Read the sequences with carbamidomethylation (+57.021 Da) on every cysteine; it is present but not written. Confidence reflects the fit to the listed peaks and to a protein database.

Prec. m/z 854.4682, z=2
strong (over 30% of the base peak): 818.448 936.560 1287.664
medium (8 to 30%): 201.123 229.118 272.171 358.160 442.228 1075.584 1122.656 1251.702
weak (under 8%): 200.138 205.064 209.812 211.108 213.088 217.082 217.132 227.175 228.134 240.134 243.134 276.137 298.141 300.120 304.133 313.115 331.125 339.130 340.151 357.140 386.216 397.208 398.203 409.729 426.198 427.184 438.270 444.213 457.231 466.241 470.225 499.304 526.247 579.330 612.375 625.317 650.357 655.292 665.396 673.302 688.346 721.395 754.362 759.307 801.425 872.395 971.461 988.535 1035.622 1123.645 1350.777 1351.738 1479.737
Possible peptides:
1. DLEVESVPLNLLNPR [99%]
Modifications: none; Chemical formula: C75H126N20O25; Monoisotopic mass: 1706.9203 Da; Error: +0.9 ppm; Bond coverage: 10 of 14; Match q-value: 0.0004; Measured neutral mass: 1706.922 Da; Residues the ladder does not order: D1-L2, P8-N10, P14-R15
Peak assignments: 200.138 int. LN-28, 201.123 a2, 211.108 b2-18, 217.082 int. ES, 227.175 int. LL, 228.134 int. LN, 229.118 b2, 243.134 int. LE, 272.171 y2, 340.151 b3-18, 358.160 b3, 386.216 y3, 438.270 int. PLNL, 457.231 b4, 499.304 y4, 612.375 y5, 655.292 b6-18, 665.396 int. PLNLLN, 673.302 b6, 754.362 b7-18, 936.560 y8, 1035.622 y9, 1122.656 y10, 1251.702 y11, 1350.777 y12

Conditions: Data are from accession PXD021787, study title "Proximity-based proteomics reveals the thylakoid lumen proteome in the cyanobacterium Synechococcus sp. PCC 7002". Organisms in this study: Synechococcus sp. and Picosynechococcus sp. PCC 7002. Experimental condition: strain: PCC 7002; material: cells; medium: A+ medium, 37 °C, continuous light; treatment: biotin-phenol 2.5 mM 30 min then H2O2 10 mM 1 min (APEX2 labelling); extract: streptavidin enrichment of biotinylated proteins, on-bead trypsin digest. Enzyme: trypsin. Recorded on Q Exactive HF-X. The peak lists were processed by MaxQuant, which moves fragments of known charge to their 1+ m/z.